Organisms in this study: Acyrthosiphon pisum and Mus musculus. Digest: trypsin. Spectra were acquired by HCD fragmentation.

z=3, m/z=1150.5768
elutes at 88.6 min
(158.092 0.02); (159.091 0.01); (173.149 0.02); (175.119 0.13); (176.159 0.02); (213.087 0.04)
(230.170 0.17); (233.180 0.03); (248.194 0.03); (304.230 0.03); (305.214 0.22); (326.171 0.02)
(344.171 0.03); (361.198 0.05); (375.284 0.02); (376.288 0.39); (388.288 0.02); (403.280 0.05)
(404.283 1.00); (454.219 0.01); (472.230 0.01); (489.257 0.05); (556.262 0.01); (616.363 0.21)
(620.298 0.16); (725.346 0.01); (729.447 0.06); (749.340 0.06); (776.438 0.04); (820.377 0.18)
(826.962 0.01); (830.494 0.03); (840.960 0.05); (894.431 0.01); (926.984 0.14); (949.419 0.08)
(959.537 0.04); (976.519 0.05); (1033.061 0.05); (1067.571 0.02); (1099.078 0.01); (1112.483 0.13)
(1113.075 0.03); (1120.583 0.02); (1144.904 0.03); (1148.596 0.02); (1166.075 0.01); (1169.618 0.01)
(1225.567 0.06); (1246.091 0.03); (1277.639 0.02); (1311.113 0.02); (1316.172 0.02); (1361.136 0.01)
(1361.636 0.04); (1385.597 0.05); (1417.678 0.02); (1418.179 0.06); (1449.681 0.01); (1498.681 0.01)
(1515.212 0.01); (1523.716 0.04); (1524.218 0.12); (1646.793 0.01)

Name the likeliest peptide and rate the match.
(+304.21)-VPDITEC(+57.02)K(+304.21)EGDVLC(+57.02)IYEAEMQWR
Estimated confidence: almost certain, 99%

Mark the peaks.
y1 at 175.119 | y2 at 361.198 | y3 at 489.257 | y4 at 620.298 | y5 at 749.340 | y6 at 820.377 | y7 at 949.419 | y8 at 1112.483 | y9 at 1225.567 | y10 at 1385.597 | y11 at 1498.681 | y16++ at 1166.075 | y17++ at 1246.091 | y19++ at 1361.136 | y20++ at 1417.678 | y22++ at 1523.716 | b1 at 404.283 | b3 at 616.363 | b4 at 729.447 | b5 at 830.494 | b6 at 959.537 | b8++ at 776.438 | b9++ at 840.960 | b11++ at 926.984 | b12++ at 976.519 | b13++ at 1033.061 | b14++ at 1113.075 | b15++ at 1169.618 | y1-NH3 at 158.092 | y2-NH3 at 344.171 | y3-NH3 at 472.230 | y22-NH3++ at 1515.212 | a1 at 376.288 | prec-NH3+++ at 1144.904 | PD internal at 213.087 | PDI internal at 326.171 | PDITE internal at 556.262 | immonium W at 159.091 | whole tag at 305.214 | y19++ isotope at 1361.636 | y20++ isotope at 1418.179 | y22++ isotope at 1524.218

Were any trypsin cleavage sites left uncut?
It contains 1, located after K8.

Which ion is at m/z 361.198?
m/z 361.198 is assigned as y2, that is, the last 2 residues (WR), charge 1+.